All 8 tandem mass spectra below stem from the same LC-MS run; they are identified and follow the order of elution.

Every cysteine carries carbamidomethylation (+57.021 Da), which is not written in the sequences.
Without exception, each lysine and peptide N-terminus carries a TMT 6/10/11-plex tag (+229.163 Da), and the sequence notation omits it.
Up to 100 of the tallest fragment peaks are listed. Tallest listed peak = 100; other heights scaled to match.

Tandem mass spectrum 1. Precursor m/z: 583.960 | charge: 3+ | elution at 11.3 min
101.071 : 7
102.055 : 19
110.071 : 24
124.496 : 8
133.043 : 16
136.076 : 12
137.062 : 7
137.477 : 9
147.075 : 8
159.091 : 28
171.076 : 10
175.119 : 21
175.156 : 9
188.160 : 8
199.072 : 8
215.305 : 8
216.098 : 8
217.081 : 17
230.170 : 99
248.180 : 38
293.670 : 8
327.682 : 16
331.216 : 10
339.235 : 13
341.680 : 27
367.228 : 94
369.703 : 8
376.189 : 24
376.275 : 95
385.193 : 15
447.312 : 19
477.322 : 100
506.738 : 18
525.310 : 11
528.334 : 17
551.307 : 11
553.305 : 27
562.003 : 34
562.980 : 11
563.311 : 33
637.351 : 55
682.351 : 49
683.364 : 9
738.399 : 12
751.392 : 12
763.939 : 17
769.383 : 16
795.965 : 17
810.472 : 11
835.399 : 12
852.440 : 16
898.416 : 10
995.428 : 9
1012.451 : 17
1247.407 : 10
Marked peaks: 102.055 -> Imm-E; 110.071 -> Imm-H; 133.043 -> Imm-C(cam); 159.091 -> Imm-W; 199.072 -> ES-H2O internal; 216.098 -> NT internal; 217.081 -> ES internal; 230.170 -> tag ion; 339.235 -> a1+; 341.680 -> b3++; 367.228 -> b1+; 369.703 -> y4++; 376.189 -> b4-H2O++; 376.275 -> y1+; 385.193 -> b4++; 477.322 -> y2+; 506.738 -> b6++; 525.310 -> a2+; 553.305 -> b2+; 637.351 -> y3+; 682.351 -> b3+; 738.399 -> y4+; 769.383 -> b4+; 852.440 -> y5+; 898.416 -> b5+; 995.428 -> b6-NH3+; 1012.451 -> b6+
Peptide matches:
1. HWESENTCTK (confident)

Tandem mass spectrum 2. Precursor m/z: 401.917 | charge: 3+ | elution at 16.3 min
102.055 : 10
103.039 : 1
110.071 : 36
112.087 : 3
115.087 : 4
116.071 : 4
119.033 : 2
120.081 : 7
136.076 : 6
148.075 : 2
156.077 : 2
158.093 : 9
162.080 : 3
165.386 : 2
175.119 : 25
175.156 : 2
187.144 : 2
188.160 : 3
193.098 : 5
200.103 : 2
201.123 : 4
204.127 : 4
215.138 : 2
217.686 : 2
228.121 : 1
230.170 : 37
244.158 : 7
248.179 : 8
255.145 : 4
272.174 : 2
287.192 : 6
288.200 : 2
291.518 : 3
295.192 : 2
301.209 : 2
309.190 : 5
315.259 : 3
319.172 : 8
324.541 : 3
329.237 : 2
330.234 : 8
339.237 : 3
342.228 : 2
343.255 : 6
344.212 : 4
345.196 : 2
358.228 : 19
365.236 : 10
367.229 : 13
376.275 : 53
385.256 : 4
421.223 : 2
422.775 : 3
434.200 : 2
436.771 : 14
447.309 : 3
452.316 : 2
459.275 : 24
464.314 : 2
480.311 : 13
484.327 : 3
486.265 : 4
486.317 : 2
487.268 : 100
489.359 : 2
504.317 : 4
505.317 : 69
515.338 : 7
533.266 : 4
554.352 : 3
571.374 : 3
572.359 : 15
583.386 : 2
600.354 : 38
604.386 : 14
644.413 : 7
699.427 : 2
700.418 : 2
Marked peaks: 102.055 -> Imm-E; 230.170 -> tag ion; 244.158 -> y2-H2O++; 287.192 -> b1+; 330.234 -> a2+; 358.228 -> b2+; 376.275 -> y1+; 459.275 -> y6++; 487.268 -> b3+; 505.317 -> y2+; 572.359 -> a4+; 600.354 -> b4+; 604.386 -> y3+; 699.427 -> b5+
Peptide matches:
1. GAEIVEK (confident)

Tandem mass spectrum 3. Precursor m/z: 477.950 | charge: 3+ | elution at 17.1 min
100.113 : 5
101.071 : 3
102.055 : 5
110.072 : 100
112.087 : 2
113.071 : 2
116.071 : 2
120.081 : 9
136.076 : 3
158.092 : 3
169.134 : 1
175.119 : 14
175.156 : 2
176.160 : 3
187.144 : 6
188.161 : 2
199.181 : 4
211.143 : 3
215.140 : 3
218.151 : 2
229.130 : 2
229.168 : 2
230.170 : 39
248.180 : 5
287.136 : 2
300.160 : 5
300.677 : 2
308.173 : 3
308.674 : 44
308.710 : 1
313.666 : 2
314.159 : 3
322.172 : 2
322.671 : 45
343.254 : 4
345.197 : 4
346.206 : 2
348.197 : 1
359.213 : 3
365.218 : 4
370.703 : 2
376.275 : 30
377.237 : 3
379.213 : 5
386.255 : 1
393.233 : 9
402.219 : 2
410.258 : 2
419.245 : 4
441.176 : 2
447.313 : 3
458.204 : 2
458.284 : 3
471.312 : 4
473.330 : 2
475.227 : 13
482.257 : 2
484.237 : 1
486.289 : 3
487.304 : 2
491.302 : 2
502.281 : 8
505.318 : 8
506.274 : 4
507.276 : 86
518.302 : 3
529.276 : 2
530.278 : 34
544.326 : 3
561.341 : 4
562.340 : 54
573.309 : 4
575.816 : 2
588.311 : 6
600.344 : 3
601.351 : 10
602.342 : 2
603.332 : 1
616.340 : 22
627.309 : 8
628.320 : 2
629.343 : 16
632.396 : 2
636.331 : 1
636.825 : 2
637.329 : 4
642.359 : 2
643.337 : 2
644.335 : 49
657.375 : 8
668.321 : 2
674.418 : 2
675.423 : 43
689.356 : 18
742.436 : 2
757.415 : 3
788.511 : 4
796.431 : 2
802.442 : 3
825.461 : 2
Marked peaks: 102.055 -> Imm-E; 110.072 -> Imm-H; 136.076 -> Imm-Y; 230.170 -> tag ion; 313.666 -> b3-H2O++; 314.159 -> b3-NH3++; 322.671 -> b3++; 370.703 -> b4-NH3++; 376.275 -> y1+; 379.213 -> b4++; 393.233 -> b1+; 487.304 -> y2-H2O+; 505.318 -> y2+; 507.276 -> b2+; 544.326 -> y3-H2O+; 562.340 -> y3+; 616.340 -> a3+; 627.309 -> b3-NH3+; 644.335 -> b3+; 675.423 -> y4+; 757.415 -> b4+; 788.511 -> y5+
Peptide matches:
1. YNHLLGEK (confident)

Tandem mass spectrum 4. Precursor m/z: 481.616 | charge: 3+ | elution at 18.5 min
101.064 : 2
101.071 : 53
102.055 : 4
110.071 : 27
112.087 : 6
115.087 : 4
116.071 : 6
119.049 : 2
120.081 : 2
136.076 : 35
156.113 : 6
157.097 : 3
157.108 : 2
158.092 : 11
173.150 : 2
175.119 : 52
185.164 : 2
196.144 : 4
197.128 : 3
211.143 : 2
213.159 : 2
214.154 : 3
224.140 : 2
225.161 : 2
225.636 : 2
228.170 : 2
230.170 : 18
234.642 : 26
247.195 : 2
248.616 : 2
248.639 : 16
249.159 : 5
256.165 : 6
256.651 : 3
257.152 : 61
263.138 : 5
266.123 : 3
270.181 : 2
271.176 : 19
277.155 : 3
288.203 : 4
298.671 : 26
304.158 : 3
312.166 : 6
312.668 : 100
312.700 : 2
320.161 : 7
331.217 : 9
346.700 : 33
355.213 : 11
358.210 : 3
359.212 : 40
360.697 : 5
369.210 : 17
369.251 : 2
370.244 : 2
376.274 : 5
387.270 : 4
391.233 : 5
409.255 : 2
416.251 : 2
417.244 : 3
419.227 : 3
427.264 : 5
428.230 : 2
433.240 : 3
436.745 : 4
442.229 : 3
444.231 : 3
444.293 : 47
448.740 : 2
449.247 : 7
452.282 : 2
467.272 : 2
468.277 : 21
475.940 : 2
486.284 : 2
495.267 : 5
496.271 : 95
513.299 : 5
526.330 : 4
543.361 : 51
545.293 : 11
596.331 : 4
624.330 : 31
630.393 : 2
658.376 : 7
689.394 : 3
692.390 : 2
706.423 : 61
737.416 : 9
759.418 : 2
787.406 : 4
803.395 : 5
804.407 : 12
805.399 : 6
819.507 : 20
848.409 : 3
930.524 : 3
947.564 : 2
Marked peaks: 101.071 -> Imm-Q; 102.055 -> Imm-E; 110.071 -> Imm-H; 112.087 -> Imm-R-NH3; 136.076 -> Imm-Y; 157.097 -> VG internal; 157.108 -> y1-H2O+; 158.092 -> y1-NH3+; 175.119 -> y1+; 185.164 -> VL-CO internal; 213.159 -> VL internal; 230.170 -> tag ion; 248.639 -> b2++; 249.159 -> LY-CO internal; 256.165 -> VGV internal; 263.138 -> YV internal; 266.123 -> HQ internal; 270.181 -> GVL internal; 271.176 -> y2-NH3+; 277.155 -> LY internal; 288.203 -> y2+; 304.158 -> b3-NH3++; 312.668 -> b3++; 320.161 -> YVG internal; 331.217 -> a1+; 359.212 -> b1+; 360.697 -> b4-NH3++; 369.210 -> b4++; 369.251 -> VGVL internal; 370.244 -> y3-NH3+; 387.270 -> y3+; 419.227 -> YVGV internal; 427.264 -> y4-NH3+; 442.229 -> b5-NH3++; 444.293 -> y4+; 468.277 -> a2+; 475.940 -> precursor-NH3+++; 496.271 -> b2+; 526.330 -> y5-NH3+; 543.361 -> y5+; 596.331 -> a3+; 624.330 -> b3+; 689.394 -> y6-NH3+; 706.423 -> y6+; 737.416 -> b4+; 819.507 -> y7+; 947.564 -> y8+
Peptide matches:
1. EHQLYVGVLR (confident)

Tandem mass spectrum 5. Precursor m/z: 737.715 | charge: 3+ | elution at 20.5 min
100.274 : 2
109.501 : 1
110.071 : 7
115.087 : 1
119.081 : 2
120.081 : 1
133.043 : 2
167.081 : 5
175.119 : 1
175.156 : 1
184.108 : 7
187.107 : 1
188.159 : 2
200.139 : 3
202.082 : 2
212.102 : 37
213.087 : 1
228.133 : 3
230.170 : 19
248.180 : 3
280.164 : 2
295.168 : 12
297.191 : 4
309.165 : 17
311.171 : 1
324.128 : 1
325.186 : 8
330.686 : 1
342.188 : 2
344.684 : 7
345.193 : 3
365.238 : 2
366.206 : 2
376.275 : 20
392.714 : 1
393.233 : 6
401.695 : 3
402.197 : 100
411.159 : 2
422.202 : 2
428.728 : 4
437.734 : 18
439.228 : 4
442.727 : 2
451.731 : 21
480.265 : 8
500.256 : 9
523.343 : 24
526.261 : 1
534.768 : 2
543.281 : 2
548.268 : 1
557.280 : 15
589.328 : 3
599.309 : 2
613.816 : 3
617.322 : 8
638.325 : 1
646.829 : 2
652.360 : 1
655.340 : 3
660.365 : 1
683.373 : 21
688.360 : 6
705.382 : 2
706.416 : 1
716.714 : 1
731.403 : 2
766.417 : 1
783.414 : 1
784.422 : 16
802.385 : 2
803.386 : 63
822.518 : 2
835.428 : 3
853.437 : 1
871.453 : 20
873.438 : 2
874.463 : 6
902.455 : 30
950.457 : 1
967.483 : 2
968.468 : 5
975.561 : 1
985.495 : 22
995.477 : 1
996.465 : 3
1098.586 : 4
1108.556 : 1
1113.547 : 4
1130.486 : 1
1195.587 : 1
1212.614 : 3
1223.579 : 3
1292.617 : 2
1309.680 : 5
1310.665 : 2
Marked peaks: 110.071 -> Imm-H; 120.081 -> Imm-F; 133.043 -> Imm-C(cam); 184.108 -> PN-CO internal; 200.139 -> NI-CO internal; 202.082 -> NS internal; 212.102 -> PN internal; 228.133 -> NI internal; 230.170 -> tag ion; 309.165 -> b3++; 311.171 -> VPN internal; 324.128 -> HAD internal; 325.186 -> PNI internal; 342.188 -> y3++; 344.684 -> b4++; 365.238 -> a1+; 376.275 -> y1+; 392.714 -> y4++; 393.233 -> b1+; 402.197 -> b5++; 411.159 -> SHAD internal; 439.228 -> PNIN internal; 442.727 -> b6-H2O++; 451.731 -> b6++; 480.265 -> b2+; 500.256 -> b7++; 523.343 -> y2+; 526.261 -> PNINS internal; 548.268 -> b8-H2O++; 557.280 -> b8++; 589.328 -> a3+; 599.309 -> b3-H2O+; 613.816 -> b9++; 617.322 -> b3+; 646.829 -> y9-NH3++; 655.340 -> y9++; 660.365 -> a4+; 683.373 -> y3+; 688.360 -> b4+; 766.417 -> y4-H2O+; 784.422 -> y4+; 803.386 -> b5+; 853.437 -> y5-H2O+; 871.453 -> y5+; 874.463 -> a6+; 902.455 -> b6+; 967.483 -> y6-H2O+; 968.468 -> y6-NH3+; 985.495 -> y6+; 1098.586 -> y7+; 1113.547 -> b8+; 1195.587 -> y8-NH3+; 1212.614 -> y8+; 1309.680 -> y9+
Peptide matches:
1. YSHADVPNINSTCFK (confident)

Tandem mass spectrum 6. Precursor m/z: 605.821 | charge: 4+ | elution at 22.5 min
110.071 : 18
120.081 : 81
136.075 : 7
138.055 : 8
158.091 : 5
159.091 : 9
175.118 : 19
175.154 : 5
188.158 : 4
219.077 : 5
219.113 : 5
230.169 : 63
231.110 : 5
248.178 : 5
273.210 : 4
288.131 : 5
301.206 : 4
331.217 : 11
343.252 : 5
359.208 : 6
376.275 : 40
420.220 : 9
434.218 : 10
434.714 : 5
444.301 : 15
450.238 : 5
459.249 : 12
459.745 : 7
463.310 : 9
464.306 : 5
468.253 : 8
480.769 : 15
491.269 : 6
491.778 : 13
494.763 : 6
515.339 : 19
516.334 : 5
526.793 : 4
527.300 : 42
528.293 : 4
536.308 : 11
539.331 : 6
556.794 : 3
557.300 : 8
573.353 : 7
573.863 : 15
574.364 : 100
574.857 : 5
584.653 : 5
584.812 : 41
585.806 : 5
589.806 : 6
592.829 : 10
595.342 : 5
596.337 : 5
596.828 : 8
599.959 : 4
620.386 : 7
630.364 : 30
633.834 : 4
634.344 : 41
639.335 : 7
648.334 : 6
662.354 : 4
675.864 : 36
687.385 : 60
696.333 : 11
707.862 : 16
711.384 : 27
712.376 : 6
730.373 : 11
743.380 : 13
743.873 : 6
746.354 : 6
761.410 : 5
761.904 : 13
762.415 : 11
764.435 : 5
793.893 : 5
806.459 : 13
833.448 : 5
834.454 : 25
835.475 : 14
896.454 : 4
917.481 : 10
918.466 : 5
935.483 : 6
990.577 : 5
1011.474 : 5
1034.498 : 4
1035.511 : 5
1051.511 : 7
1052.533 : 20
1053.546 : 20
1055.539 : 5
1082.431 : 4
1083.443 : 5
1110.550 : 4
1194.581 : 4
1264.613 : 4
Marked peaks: 120.081 -> Imm-F; 230.169 -> tag ion; 331.217 -> b1+; 376.275 -> y1+; 444.301 -> b2+; 515.339 -> b3+; 527.300 -> y4++; 536.308 -> y2+; 584.812 -> y5++; 630.364 -> b4+; 634.344 -> y6++; 675.864 -> y7-CH4SO++; 687.385 -> b5+; 696.333 -> y3+; 707.862 -> y7++; 711.384 -> y8-CH4SO++; 743.380 -> y8++; 806.459 -> a6+; 834.454 -> b6+; 917.481 -> b7-H2O+
Peptide matches:
1. TIADGFTAM[Oxidation]VDKCCK (confident)

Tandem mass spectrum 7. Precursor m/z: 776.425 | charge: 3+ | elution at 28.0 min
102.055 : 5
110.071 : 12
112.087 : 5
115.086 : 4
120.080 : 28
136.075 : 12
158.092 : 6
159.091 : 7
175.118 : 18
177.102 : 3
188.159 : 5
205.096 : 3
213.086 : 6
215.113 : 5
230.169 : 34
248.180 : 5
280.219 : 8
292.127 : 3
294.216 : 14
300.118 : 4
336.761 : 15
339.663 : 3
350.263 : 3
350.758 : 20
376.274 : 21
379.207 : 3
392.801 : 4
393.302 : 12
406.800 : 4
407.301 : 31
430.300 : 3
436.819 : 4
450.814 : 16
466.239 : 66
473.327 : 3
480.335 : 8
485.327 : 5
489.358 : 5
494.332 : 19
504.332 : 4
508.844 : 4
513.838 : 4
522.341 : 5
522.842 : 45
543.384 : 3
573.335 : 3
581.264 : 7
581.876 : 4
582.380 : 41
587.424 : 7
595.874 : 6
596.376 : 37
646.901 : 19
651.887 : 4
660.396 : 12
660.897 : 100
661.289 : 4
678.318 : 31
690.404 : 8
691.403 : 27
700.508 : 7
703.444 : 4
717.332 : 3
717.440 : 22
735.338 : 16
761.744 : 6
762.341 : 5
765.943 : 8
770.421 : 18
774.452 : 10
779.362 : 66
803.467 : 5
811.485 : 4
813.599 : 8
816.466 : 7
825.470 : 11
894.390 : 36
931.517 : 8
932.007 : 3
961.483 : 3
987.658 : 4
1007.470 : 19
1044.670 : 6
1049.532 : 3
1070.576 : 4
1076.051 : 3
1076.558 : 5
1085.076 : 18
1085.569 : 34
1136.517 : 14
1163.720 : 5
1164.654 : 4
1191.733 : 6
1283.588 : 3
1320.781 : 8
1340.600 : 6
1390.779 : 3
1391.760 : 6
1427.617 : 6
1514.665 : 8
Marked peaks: 102.055 -> Imm-E; 112.087 -> Imm-R-NH3; 120.080 -> Imm-F; 158.092 -> y1-NH3+; 175.118 -> y1+; 177.102 -> GF-CO internal; 205.096 -> GF internal; 213.086 -> PD internal; 215.113 -> y2-NH3+; 230.169 -> tag ion; 292.127 -> SGF internal; 294.216 -> b1++; 300.118 -> PDS internal; 339.663 -> y6++; 350.758 -> b2++; 379.207 -> y3+; 407.301 -> b3++; 450.814 -> b4++; 466.239 -> y4+; 485.327 -> b5-H2O++; 494.332 -> b5++; 513.838 -> b6-H2O++; 522.842 -> b6++; 581.264 -> y5+; 587.424 -> b1+; 596.376 -> b7++; 651.887 -> b8-H2O++; 660.897 -> b8++; 661.289 -> y6-NH3+; 678.318 -> y6+; 700.508 -> b2+; 717.440 -> b9++; 762.341 -> y7-NH3+; 765.943 -> b10-H2O++; 770.421 -> precursor-H2O+++; 779.362 -> y7+; 813.599 -> b3+; 816.466 -> b11-H2O++; 825.470 -> b11++; 894.390 -> y8+; 931.517 -> b13++; 987.658 -> b5+; 1007.470 -> y9+; 1044.670 -> b6+; 1136.517 -> y10+; 1191.733 -> b7+; 1283.588 -> y11+; 1320.781 -> b8+; 1340.600 -> y12+; 1514.665 -> y14+
Peptide matches:
1. KLLSSGFEIDTPDSFGR (confident)

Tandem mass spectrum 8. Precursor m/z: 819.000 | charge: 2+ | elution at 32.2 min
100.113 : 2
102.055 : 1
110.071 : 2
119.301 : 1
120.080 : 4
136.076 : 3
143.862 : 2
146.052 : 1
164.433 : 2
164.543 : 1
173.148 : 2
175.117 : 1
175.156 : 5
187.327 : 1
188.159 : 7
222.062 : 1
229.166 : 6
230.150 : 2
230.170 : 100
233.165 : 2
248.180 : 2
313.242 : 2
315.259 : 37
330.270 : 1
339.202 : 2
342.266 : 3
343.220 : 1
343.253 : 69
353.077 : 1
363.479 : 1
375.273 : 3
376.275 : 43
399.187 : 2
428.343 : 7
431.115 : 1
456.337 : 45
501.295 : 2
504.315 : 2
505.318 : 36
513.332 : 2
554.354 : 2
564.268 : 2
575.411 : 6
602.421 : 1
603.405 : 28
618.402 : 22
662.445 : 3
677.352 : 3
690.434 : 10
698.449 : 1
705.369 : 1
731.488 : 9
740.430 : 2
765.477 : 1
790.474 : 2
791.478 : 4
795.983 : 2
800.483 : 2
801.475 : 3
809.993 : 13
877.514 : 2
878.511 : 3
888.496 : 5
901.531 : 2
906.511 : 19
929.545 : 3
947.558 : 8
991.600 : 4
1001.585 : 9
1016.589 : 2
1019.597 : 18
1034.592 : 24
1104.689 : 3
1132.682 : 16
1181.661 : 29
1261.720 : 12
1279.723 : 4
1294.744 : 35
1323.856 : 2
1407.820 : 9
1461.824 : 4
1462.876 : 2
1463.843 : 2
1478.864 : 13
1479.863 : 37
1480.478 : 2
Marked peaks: 102.055 -> Imm-E; 120.080 -> Imm-F; 230.170 -> tag ion; 315.259 -> a1+; 343.253 -> b1+; 376.275 -> y1+; 428.343 -> a2+; 456.337 -> b2+; 505.318 -> y2+; 575.411 -> a3+; 603.405 -> b3+; 618.402 -> y3+; 662.445 -> a4+; 690.434 -> b4+; 731.488 -> y4+; 801.475 -> b5-H2O+; 809.993 -> precursor-H2O++; 878.511 -> a6+; 888.496 -> b6-H2O+; 906.511 -> b6+; 929.545 -> y6-H2O+; 947.558 -> y6+; 991.600 -> a7+; 1001.585 -> b7-H2O+; 1016.589 -> y7-H2O+; 1019.597 -> b7+; 1034.592 -> y7+; 1104.689 -> a8+; 1132.682 -> b8+; 1181.661 -> y8+; 1261.720 -> b9+; 1294.744 -> y9+
Peptide matches:
1. ILFSESLIEK (confident)

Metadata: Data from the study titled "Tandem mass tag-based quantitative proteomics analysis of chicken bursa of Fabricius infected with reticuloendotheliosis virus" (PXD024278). The sample analysed here came from Gallus gallus. The study examines how reticuloendotheliosis virus infection changes the proteome of the chicken bursa of Fabricius over time. Uninfected control chickens were compared with chickens 7, 14, 21 and 28 days after intraperitoneal infection, three chickens per group, using TMT labelling with all groups pooled in each multiplexed set. Recorded for this sample: strain: specific-pathogen-free chicken; material: bursa of Fabricius; fraction: 5. enzyme=trypsin. Spectra from Q Exactive Plus, fragmentation method HCD.